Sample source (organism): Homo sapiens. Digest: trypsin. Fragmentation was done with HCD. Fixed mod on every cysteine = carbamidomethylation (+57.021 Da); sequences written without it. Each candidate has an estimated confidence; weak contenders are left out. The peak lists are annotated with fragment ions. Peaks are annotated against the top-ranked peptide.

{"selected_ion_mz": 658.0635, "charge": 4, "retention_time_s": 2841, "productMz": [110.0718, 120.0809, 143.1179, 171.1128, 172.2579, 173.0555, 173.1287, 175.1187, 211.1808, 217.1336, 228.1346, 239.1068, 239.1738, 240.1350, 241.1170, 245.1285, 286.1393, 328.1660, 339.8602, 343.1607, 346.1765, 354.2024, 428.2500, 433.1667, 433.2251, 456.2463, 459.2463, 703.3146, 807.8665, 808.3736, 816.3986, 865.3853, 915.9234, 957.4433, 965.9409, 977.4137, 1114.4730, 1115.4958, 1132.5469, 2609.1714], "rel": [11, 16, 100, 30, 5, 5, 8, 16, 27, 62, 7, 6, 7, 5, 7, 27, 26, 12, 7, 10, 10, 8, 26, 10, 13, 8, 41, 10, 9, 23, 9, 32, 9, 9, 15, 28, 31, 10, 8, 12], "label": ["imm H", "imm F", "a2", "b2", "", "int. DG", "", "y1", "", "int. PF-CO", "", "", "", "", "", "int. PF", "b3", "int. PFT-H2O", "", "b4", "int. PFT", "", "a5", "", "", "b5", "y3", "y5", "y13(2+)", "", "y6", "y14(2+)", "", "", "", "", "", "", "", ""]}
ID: GLDGIPFTVDATSQ[Deamidated]IHCIEDFHR
Estimated confidence: highly likely
Alternative assignments: n/a
Modifications: deamidation on Q14 | Elemental formula: C115H173N31O38S | Precursor error: -1.1 ppm | Bonds covered: 10 of 22 | Order taken from the database: G1-L2, P6-V9, A11-C17, E19-D20, F21-H22